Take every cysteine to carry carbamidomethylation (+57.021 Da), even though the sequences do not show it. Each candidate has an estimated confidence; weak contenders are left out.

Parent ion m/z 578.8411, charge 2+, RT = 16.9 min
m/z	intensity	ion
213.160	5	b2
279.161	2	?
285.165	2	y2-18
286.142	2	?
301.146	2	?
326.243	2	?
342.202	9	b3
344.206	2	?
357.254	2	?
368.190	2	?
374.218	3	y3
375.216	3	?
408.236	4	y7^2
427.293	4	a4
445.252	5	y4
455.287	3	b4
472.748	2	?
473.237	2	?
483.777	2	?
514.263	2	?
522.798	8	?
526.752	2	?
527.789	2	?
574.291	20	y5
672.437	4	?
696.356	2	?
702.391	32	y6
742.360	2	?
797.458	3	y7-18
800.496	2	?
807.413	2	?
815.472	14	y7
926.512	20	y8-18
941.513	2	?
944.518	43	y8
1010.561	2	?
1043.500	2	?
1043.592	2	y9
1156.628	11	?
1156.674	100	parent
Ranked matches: {"LVELKEAAQR": "very high, 99%"}
Monoisotopic mass: 1155.6612 Da
Error: +5.6 ppm
Share of listed intensity explained: 81%
Bonds covered: 7 of 9
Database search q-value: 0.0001
Protein match: Valine--tRNA ligase (valS, Q57DG5)
Location: 889-898
Organism: Brucella abortus
Observed mass: 1155.668 Da

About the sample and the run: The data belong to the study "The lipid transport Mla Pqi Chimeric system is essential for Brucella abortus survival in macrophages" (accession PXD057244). In terms of species, the sample is from Brucella abortus. The sample: material: cell lysate; extract: Strep-tag affinity pull-down of MpcA (MagStrep XT beads). Proteolysis was carried out with trypsin. Which instrument? timsTOF Pro.